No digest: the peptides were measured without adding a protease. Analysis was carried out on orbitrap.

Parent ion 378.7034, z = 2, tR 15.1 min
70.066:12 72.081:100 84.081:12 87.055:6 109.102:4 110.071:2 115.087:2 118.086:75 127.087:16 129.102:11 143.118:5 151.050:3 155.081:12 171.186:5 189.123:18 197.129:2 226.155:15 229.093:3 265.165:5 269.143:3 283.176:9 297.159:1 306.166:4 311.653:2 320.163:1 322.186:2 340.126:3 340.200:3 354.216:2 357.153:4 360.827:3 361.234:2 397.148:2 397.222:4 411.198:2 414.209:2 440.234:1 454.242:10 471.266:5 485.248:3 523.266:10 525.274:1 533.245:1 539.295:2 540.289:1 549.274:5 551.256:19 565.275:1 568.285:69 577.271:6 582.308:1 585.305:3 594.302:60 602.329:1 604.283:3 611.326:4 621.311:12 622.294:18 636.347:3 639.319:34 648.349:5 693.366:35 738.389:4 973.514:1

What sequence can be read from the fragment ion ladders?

The precursor has m/z 378.7034 and charge 2+, which gives a neutral mass of 755.392 Da.

With water plus a proton (19.018) as the starting point, the y ladder from the C-terminus reads:
y1 118.086: +99.068 = V
y2 189.123: +71.037 = A
y? 602.329: +413.206 = a gap of unknown composition
Last y ion to whole peptide (MH+): 154.07 = a mass that would fit G + P

b ions, from the N-terminus, starting at a proton (1.007):
b2 155.081: +154.074 = a mass that would fit G + P
b3 283.176: +128.095 = K
b4 340.200: +57.024 = G
b5 397.222: +57.022 = G
b6 454.242: +57.020 = G
b7 568.285: +114.043 = N
b8 639.319: +71.034 = A
What remains between the final b ion and the whole peptide (MH+, less water)? 99.07 = V

Sequence with mass gaps: <gap 154.074>KGGGNAV.

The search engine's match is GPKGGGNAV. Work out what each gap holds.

GP weighs 154.074, for the gap of 154.074.
The peptide's calculated mass is 755.393 Da.

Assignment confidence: 99%
Fragment matches:
- immonium P, 70.066
- immonium V, 72.081
- immonium K-17, 84.081
- immonium N, 87.055
- y1, 118.086
- a2, 127.087
- b2, 155.081
- y2, 189.123
- internal PK, 226.155
- internal GGN, 229.093
- b3-18, 265.165
- b3, 283.176
- b8-17(2+), 311.653
- b8(2+), 320.163
- b4-18, 322.186
- b4, 340.200
- b5, 397.222
- b6, 454.242
- a7, 540.289
- b7-17, 551.256
- b7, 568.285
- y7-17, 585.305
- y7, 602.329
- a8, 611.326
- b8-18, 621.311
- b8-17, 622.294
- b8, 639.319